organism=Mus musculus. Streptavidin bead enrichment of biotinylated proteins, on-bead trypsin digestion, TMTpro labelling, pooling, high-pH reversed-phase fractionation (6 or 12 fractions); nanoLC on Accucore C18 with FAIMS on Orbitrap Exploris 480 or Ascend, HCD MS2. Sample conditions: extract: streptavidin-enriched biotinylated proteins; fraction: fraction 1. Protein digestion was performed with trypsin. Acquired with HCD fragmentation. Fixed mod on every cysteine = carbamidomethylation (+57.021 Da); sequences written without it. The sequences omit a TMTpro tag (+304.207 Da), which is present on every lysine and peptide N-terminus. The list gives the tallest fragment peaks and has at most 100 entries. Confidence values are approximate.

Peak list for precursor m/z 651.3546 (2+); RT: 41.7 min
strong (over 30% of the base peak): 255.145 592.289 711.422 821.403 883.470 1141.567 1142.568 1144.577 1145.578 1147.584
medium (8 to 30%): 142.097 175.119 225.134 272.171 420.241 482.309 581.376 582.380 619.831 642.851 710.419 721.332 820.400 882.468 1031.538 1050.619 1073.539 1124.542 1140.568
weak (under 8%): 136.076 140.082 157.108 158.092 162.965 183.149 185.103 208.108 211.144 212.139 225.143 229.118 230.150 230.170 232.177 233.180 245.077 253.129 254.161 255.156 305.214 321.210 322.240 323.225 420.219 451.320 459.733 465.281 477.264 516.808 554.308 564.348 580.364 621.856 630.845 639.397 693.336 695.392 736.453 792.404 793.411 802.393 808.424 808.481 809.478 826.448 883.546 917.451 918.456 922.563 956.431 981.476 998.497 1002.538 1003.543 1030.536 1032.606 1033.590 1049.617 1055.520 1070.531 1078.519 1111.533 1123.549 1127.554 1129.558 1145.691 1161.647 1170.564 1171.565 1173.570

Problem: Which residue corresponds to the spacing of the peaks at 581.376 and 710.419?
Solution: Observed difference: 129.043. Matching residue: glutamate (E). Residue mass: 129.043.

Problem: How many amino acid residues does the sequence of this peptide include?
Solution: The peptide is 9 residues long.

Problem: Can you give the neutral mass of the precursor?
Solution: The m/z less the proton mass (1.00728), all multiplied by 2, is 1300.695 Da.

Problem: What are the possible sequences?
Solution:
1. DGDEVPLPR	secure

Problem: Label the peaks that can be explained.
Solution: 157.11 (y1-H2O), 158.09 (y1-NH3), 175.12 (y1), 254.16 (y2-H2O), 255.15 (y2-NH3), 272.17 (y2), 305.21 (cleaved tag), 420.24 (b1), 465.28 (y4-NH3), 477.26 (b2), 482.31 (y4), 564.35 (y5-NH3), 581.38 (y5), 592.29 (b3), 693.34 (a4), 710.42 (y6), 721.33 (b4), 792.40 (a5), 802.39 (b5-H2O), 808.42 (y7-NH3), 820.40 (b5), 882.47 (y8), 917.45 (b6), 1002.54 (a7), 1030.54 (b7)

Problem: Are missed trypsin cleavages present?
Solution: No missed sites.

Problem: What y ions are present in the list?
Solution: y1, y2, y4, y5, y6 and y8.

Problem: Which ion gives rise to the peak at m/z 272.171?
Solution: The peak at m/z 272.171 belongs to y2, i.e. the last 2 residues (PR), charge 1+.

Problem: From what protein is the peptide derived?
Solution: Metaxin-1 (Mtx1, P47802), residues 245 to 253.